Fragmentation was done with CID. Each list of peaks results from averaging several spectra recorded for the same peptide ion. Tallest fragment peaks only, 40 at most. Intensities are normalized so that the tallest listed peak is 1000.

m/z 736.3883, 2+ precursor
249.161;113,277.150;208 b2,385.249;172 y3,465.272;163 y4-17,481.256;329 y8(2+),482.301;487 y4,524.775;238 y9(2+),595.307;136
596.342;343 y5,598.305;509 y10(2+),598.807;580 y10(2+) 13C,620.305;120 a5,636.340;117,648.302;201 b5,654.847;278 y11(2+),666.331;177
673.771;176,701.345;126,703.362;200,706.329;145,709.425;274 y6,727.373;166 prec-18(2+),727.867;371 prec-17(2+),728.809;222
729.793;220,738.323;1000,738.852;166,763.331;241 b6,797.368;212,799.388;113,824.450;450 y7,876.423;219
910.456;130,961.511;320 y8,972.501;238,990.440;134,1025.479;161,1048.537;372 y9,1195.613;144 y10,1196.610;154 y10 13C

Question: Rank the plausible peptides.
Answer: YLFSHDLNPPIR, secure, 99%

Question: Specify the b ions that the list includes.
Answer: b2, b5 and b6.